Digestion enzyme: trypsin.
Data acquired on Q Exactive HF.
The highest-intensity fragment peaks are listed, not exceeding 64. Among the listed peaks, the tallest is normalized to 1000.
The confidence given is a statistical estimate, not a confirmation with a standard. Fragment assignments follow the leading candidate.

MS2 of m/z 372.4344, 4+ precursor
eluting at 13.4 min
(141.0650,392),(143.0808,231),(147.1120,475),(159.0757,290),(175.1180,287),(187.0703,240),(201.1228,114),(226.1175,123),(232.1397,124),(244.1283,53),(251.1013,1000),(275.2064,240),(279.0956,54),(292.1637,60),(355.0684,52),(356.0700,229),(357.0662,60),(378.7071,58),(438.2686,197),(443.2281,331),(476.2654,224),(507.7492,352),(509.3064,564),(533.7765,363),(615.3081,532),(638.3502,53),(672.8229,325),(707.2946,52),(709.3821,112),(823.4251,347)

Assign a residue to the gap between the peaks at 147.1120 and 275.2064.
The residue mass of lysine (K) is 128.0950, which matches the gap of 128.0944.

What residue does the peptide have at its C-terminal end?
Lysine (K).

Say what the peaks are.
147.1120 y1 +K; 275.2064 y2 +K; 438.2686 y3 +Y; 509.3064 y4 +A; 638.3502 y5 +E; 709.3821 y6 +A; 823.4251 y7 +N; 476.2654 y8 2+ +K; 533.7765 y9 2+ +D; 615.3081 y10 2+ +Y; 672.8229 y11 2+ +D; 143.0808 b2 +AA; 159.0757 int. AD-CO; 187.0703 int. AD; 244.1283 int. DK; 251.1013 int. DY-CO; 279.0956 int. DY; 292.1637 int. YK

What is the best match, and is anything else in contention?
AADYDKNAEAYKK - 0.99

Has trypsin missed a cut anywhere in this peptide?
The enzyme failed to cut after K6 and K12, giving a count of 2.